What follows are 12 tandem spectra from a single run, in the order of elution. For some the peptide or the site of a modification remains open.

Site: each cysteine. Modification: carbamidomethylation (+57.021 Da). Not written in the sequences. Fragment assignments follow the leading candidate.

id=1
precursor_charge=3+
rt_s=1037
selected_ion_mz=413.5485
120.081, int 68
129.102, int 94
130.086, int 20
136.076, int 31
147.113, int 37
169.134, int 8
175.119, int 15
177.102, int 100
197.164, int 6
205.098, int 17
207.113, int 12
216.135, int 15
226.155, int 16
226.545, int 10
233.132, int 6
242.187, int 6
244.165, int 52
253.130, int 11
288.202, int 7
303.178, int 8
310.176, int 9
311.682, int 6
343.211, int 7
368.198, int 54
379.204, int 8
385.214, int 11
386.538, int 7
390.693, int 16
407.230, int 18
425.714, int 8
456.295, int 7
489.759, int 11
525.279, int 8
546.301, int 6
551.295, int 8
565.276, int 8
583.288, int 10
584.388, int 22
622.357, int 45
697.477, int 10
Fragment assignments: y(1) (175.119) | y(2) (303.178) | y(5)²⁺ (368.198) | y(6)²⁺ (425.714) | y(7)²⁺ (489.759) | y(8)²⁺ (546.301) | a(2) (233.132) | immonium F (120.081)
Potential peptides:
- M[+15.9949]LKDFREQR 0.99
Calculated mass: 1237.6237 Da
Neutral mass: 1237.624 Da
Stretches of unproven order: F5-E7

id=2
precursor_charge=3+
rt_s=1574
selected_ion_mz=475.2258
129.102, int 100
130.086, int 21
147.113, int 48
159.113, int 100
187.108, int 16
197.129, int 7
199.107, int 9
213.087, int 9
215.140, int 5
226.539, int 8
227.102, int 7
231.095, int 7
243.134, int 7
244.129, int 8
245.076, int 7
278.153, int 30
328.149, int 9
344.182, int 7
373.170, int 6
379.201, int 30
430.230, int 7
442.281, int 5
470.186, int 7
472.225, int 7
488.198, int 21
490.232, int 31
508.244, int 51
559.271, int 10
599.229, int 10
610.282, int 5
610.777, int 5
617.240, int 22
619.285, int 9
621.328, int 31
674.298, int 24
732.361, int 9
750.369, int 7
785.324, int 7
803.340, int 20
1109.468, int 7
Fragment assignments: y(1) (147.113) | y(2) (278.153) | y(3) (379.201) | y(4) (508.244) | y(5) (621.328) | y(6) (750.369) | y(9) (1109.468) | y(10)²⁺ (619.285) | b(2) (187.108) | b(4) (430.230) | b(5) (559.271) | b(6) (674.298) | b(7) (803.340) | y(1)-H2O (129.102) | y(1)-NH3 (130.086) | y(4)-H2O (490.232) | y(6)-H2O (732.361) | y(10)-H2O²⁺ (610.282) | y(10)-NH3²⁺ (610.777) | b(7)-H2O (785.324) | a(2) (159.113) | int ET-H2O (213.087) | int EI-CO (215.140) | int ET (231.095) | int EI (243.134) | int KD (244.129) | int DE (245.076) | int IET (344.182) | int KDE (373.170) | int KDED (488.198)
Potential peptides:
- SVKDEDEIETMK 0.99
Calculated mass: 1422.6548 Da
Neutral mass: 1422.656 Da
Stretches of unproven order: S1-V2

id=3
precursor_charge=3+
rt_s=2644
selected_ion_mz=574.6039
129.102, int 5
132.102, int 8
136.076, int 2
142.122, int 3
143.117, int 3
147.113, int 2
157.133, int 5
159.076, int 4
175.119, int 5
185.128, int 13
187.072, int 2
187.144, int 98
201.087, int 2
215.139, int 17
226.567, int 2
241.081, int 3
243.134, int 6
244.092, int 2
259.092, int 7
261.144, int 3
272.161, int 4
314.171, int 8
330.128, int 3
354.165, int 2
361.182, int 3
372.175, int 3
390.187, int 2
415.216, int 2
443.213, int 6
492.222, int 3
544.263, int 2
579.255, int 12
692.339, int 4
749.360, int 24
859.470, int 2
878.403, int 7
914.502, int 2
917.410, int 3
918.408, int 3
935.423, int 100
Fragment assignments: y(1) (147.113) | b(2) (159.076) | y(1)-H2O (129.102) | immonium Y (136.076)
Potential peptides:
- TGSPM[+15.9949]YEVIHANMQK 0.30
- TGSPMYEVIHANM[+15.9949]QK 0.30
The peaks do not settle the modification site.
Neutral mass: 1720.790 Da
Likely interfering peptide: TIGEGLSMGER (2+, m/z 575.28): y(1) (175.119) | b(2) (215.139) | b(3) (272.161) | y(3) (361.182) | y(4) (492.222) | y(5) (579.255) | y(6) (692.339) | y(7) (749.360) | y(8) (878.403) | y(9) (935.423)

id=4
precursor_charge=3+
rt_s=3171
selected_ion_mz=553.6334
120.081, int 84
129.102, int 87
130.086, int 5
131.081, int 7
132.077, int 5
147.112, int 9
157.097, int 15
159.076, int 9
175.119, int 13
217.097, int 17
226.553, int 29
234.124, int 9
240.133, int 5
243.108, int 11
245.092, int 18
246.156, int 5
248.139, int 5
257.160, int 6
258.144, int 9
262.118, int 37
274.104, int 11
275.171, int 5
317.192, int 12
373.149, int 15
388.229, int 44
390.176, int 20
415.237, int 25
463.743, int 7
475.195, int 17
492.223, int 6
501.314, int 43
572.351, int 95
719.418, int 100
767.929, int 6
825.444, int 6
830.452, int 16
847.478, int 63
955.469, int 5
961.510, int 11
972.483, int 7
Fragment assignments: y(1) (175.119) | b(2) (240.133) | b(4)-NH3²⁺ (243.108) | immonium F (120.081)
Potential peptides:
- [-17.0265]-QKDFNTLVQIKGER 0.60
Neutral mass: 1657.878 Da

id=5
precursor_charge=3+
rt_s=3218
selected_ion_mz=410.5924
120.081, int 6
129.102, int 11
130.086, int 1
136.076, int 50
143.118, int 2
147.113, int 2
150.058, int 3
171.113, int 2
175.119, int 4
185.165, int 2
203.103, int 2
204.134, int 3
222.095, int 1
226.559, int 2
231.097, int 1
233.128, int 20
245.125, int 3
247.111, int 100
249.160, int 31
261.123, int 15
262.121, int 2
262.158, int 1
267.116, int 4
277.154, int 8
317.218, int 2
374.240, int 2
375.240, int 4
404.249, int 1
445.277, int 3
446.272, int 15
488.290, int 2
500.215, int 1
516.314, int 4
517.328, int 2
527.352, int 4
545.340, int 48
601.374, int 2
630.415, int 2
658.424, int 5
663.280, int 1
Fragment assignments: y(1) (147.113) | y(2) (204.134) | y(3) (317.218) | y(4) (374.240) | y(5) (445.277) | y(6) (516.314) | b(4) (488.290) | b(5) (601.374) | y(1)-H2O (129.102) | y(1)-NH3 (130.086)
Potential peptides:
- M[+15.9949]KVLILAAGLGK 0.90
Calculated mass: 1228.7577 Da
Neutral mass: 1228.755 Da
Stretches of unproven order: M1-L4

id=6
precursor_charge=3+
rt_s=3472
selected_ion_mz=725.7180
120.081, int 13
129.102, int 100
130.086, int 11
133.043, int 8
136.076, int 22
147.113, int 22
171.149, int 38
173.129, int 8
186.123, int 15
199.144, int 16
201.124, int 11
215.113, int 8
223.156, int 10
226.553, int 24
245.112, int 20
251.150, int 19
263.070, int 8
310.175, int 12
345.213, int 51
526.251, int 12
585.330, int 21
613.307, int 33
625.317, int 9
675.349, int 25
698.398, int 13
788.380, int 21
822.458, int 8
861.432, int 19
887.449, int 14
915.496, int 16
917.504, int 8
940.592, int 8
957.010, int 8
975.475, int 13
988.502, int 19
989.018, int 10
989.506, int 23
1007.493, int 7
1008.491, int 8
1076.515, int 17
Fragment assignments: y(1) (147.113) | y(5) (585.330) | y(8) (940.592) | y(14)²⁺ (822.458) | y(16)²⁺ (915.496) | b(2) (199.144) | y(1)-H2O (129.102) | y(1)-NH3 (130.086) | a(2) (171.149) | immonium F (120.081)
Potential peptides:
- VVM[+15.9949]DAEEAFNIVKKPLNNK 0.90
Calculated mass: 2174.1405 Da
Neutral mass: 2174.132 Da
Stretches of unproven order: D4-A5, E6-I11, V12-K14, P15-N18

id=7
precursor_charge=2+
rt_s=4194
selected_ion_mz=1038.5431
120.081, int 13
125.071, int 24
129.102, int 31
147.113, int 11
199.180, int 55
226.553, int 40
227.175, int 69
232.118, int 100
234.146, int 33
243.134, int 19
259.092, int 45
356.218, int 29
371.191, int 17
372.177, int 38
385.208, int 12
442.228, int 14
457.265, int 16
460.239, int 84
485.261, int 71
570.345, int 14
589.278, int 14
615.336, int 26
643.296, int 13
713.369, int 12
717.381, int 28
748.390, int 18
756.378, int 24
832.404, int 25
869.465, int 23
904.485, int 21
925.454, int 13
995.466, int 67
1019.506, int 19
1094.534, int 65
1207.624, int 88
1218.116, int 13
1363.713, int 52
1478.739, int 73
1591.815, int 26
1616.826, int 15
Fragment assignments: y(1) (147.113) | y(2) (234.146) | y(4) (460.239) | y(5) (589.278) | y(6) (717.381) | y(7) (832.404) | y(8) (995.466) | y(9) (1094.534) | y(10) (1207.624) | y(12) (1363.713) | y(13) (1478.739) | y(14) (1591.815) | y(16)²⁺ (925.454) | b(2) (227.175) | b(3) (356.218) | b(4) (485.261) | b(6) (713.369) | b(8) (869.465) | b(14) (1616.826) | y(1)-H2O (129.102) | y(4)-H2O (442.228) | a(2) (199.180) | a(4) (457.265) | int LE (243.134) | int EE (259.092) | int LEE (372.177) | int IDGV (385.208)
Potential peptides:
- LLEEIDGVIVYDKEPESK 0.99
Calculated mass: 2075.0674 Da
Neutral mass: 2075.072 Da
Stretches of unproven order: G7-V8, P15-E16

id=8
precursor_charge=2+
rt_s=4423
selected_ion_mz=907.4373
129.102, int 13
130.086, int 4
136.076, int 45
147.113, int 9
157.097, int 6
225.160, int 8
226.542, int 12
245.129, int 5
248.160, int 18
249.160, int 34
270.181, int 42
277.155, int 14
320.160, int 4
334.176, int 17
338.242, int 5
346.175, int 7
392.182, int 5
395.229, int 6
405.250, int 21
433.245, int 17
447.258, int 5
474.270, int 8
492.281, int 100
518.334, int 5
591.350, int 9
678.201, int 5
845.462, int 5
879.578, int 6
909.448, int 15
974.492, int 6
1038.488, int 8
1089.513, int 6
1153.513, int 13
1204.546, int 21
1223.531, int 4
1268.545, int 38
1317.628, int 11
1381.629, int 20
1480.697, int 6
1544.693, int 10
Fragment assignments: y(1) (147.113) | y(2) (248.160) | y(3) (395.229) | y(4) (492.281) | y(5) (591.350) | y(8) (909.448) | y(9) (1038.488) | y(10) (1153.513) | y(11) (1268.545) | y(12) (1381.629) | y(13) (1544.693) | b(2) (157.097) | b(3) (270.181) | b(4) (433.245) | b(11) (1223.531) | y(1)-NH3 (130.086) | y(4)-H2O (474.270) | y(9)-CH4SO (974.492) | y(11)-CH4SO (1204.546) | y(12)-CH4SO (1317.628) | y(13)-CH4SO (1480.697) | a(2) (129.102) | a(4) (405.250) | int PF (245.129) | int IY-CO (249.160) | int IY (277.155) | int GIY (334.176) | int PFT (346.175) | int YID (392.182) | int GIYI (447.258) | immonium Y (136.076)
Potential peptides:
- VGIYIDDEGNM[+15.9949]VPFTK 0.99
Calculated mass: 1812.8604 Da
Neutral mass: 1812.860 Da
Stretches of unproven order: V1-G2, G9-M11

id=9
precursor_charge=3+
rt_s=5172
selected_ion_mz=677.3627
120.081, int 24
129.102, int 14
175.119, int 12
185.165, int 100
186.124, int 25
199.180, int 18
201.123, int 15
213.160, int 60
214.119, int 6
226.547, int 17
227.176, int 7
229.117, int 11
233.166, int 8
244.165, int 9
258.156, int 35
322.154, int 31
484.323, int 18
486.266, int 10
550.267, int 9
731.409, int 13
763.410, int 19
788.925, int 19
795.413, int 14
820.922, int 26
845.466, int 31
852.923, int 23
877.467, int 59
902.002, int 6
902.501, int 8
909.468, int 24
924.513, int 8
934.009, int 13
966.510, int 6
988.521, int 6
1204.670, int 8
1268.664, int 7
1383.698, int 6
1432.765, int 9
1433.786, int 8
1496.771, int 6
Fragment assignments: y(1) (175.119) | y(2) (322.154) | y(4) (550.267) | y(8) (988.521) | y(13)²⁺ (795.413) | y(14)²⁺ (852.923) | y(15)²⁺ (909.468) | b(2) (213.160) | y(2)-CH4SO (258.156) | y(4)-CH4SO (486.266) | y(8)-CH4SO (924.513) | y(13)-CH4SO²⁺ (763.410) | y(14)-CH4SO²⁺ (820.922) | y(15)-CH4SO²⁺ (877.467) | a(2) (185.165)
Potential peptides:
- VLLDAM[+15.9949]NLRPILDLDM[+15.9949]R 0.90
Calculated mass: 2029.0700 Da
Neutral mass: 2029.066 Da
Stretches of unproven order: V1-L2, A5-R9, P10-D13, L14-D15

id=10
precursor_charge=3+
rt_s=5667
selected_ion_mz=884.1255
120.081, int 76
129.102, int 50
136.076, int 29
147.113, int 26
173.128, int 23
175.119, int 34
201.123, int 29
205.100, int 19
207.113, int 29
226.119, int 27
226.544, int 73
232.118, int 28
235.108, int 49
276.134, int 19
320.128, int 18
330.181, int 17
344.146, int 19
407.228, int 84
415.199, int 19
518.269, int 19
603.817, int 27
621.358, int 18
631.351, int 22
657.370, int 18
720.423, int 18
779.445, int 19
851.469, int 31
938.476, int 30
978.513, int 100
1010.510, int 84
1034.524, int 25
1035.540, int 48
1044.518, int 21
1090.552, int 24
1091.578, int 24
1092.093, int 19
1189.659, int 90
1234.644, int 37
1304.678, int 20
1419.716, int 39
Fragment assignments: y(1) (175.119) | y(9) (1189.659) | y(16)²⁺ (1010.510) | b(2) (276.134) | b(4) (518.269) | b(5) (631.351) | b(9) (1090.552) | y(16)-CH4SO²⁺ (978.513) | immonium Y (136.076)
Potential peptides:
- M[+15.9949]KELIPQAYEELIQIM[+15.9949]DRLER 0.90
Calculated mass: 2649.3506 Da
Neutral mass: 2649.355 Da
Stretches of unproven order: M1-K2, E3-L4, P6-Y9, E10-L12, I13-E20
Likely interfering peptide: TMSLVSIFETPLYHK (2+, m/z 883.46): y(1) (147.113) | b(3) (320.128) | y(5) (657.370) | y(8) (1034.524) | y(10) (1234.644)

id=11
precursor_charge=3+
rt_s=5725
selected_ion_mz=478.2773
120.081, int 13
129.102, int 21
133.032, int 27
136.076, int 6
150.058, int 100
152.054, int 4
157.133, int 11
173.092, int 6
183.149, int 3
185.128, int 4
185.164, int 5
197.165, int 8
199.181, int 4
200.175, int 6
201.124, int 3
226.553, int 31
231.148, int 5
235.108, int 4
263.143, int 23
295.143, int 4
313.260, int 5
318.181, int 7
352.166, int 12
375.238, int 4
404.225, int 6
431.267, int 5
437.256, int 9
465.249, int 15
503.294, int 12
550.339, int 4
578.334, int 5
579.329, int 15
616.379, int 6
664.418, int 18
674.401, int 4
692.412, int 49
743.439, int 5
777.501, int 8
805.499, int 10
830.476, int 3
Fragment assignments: y(3) (404.225) | y(4) (503.294) | y(5) (616.379) | y(7) (830.476) | b(2) (185.128) | a(2) (157.133) | immonium F (120.081)
Potential peptides:
- AIFSIADVIVQTR 0.90
Calculated mass: 1431.8086 Da
Neutral mass: 1431.810 Da
Stretches of unproven order: A1-I2, F3-A6, D7-V8, Q11-R13

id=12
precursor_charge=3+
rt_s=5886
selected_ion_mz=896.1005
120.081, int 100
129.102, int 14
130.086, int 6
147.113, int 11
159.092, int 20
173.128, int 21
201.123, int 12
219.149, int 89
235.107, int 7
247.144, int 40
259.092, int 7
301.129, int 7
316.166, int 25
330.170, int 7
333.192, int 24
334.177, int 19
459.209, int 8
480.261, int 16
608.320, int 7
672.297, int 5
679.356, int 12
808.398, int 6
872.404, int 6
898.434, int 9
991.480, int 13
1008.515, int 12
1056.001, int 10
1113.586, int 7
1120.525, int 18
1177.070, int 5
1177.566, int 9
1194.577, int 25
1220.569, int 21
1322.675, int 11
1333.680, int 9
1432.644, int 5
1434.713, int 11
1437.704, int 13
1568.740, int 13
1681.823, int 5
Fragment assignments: y(1) (147.113) | y(2) (333.192) | y(3) (480.261) | y(4) (608.320) | y(5) (679.356) | y(6) (808.398) | y(8) (1008.515) | y(10) (1194.577) | y(11) (1322.675) | y(12) (1437.704) | y(13) (1568.740) | y(14) (1681.823) | y(15)²⁺ (898.434) | y(16)²⁺ (991.480) | y(17)²⁺ (1056.001) | y(18)²⁺ (1120.525) | y(19)²⁺ (1177.070) | y(20)²⁺ (1220.569) | b(2) (247.144) | b(3) (334.177) | b(20)²⁺ (1177.566) | y(1)-H2O (129.102) | y(1)-NH3 (130.086) | b(3)-H2O (316.166) | a(2) (219.149) | int SI-CO (173.128) | int SI (201.123) | int FS (235.107) | int EE (259.092) | int WN (301.129) | int SIEE (459.209) | immonium F (120.081) | immonium W (159.092)
Potential peptides:
- VFSIEEWNLMDKGEISEAQFWK 0.99
Calculated mass: 2685.2785 Da
Neutral mass: 2685.280 Da
Stretches of unproven order: V1-F2, G13-E14, I15-S16

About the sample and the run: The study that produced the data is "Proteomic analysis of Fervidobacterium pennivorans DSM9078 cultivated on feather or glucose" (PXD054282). The sample material stems from Fervidobacterium pennivorans DSM 9078. Conditions of this sample: strain: DSM 9078; genome: CP003260. For digestion, trypsin was used. The measurements were made on Orbitrap Exploris 480.